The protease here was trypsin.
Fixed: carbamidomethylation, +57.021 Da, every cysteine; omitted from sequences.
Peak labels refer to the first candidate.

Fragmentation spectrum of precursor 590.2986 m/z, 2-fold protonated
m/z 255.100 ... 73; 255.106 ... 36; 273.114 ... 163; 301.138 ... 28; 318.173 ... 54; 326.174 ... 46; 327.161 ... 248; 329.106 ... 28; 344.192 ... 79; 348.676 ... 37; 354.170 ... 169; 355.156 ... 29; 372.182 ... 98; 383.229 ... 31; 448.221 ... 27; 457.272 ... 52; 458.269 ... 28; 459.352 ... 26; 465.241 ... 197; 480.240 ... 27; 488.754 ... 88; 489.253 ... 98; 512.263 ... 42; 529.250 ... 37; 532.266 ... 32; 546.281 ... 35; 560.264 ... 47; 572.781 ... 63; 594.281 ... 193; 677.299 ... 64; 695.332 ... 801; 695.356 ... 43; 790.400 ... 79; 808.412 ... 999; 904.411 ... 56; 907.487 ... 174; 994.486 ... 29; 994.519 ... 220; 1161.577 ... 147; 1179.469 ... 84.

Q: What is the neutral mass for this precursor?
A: It comes to 1178.583 Da, via (m/z − 1.00728) × 2.

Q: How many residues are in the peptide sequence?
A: Residues: 11.

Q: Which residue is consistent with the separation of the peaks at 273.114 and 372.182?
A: Gap of 99.068 observed, consistent with residue mass 99.068 for valine (V).

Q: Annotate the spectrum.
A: 255.106 (b_3-18); 273.114 (b_3); 318.173 (y_3); 344.192 (a_4); 354.170 (b_4-18); 355.156 (b_4-17); 372.182 (b_4); 448.221 (y_4-17); 465.241 (y_4); 488.754 (y_9-18^2+); 489.253 (y_9-17^2+); 594.281 (y_5); 695.332 (y_6); 790.400 (y_7-18); 808.412 (y_7); 907.487 (y_8); 994.519 (y_9)

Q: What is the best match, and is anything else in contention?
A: ANSVITEFNGK (very high, 99%)

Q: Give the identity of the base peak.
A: The annotation at m/z 808.412 is y_7, which stands for the last 7 residues (ITEFNGK), charge 1+.

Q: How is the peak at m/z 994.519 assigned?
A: The peak at m/z 994.519 belongs to y_9, i.e. the last 9 residues (SVITEFNGK), charge 1+.